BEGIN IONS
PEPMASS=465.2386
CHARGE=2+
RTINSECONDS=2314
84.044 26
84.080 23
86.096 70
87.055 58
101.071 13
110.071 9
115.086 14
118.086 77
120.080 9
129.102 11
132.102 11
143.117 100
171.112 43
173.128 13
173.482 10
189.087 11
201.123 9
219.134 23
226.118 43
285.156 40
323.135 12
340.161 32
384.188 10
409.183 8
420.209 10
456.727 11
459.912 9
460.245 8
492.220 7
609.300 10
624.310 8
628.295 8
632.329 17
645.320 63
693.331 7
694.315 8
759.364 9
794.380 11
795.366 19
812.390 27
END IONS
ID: GLNPQNSTV - almost certain
PTMs: none
Theoretical neutral mass: 928.4614 Da
Mass error: +1.3 ppm
Species: Homo sapiens
Order not shown by the fragments: G1-L2, P4-Q5
Ions assigned:
a2 143.117
y1 118.086
L/I immonium 86.096
y6 645.320
N immonium 87.055
b2 171.112
internal PQ 226.118
b3 285.156
internal NPQ 340.161
b8 812.390
Q-NH3 immonium 84.044
y2 219.134
b8-NH3 795.366
Q immonium 101.071
b8-H2O 794.380
p-NH3^2 456.727
internal ST 189.087
y4 420.209
y7 759.364
y2-H2O 201.123
y6-NH3 628.295
b6 624.310
b7-NH3 694.315
b7-H2O 693.331

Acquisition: Organism(s): Homo sapiens. HLA-I complexes from SK-N-MC/HLA-A*02:01 cells were immunoprecipitated (bb7.2 then w6/32) and acid-eluted. Peptides were fractionated on monolithic C18 RP-HPLC into pools, then analysed label-free on an Orbitrap Fusion. Sample details: run type: fraction series; strain: SK-N-MC expressing HLA-A*02:01; material: cells; health: Ewing sarcoma; treatment: interferon gamma; dose: 100 IU/mL; time: 24 h; extract: HLA class I peptides (bb7.2 immunoprecipitation); fraction: 10. The analysis was done without digesting the sample with a protease. Note that the data were acquired on Orbitrap Fusion with HCD fragmentation.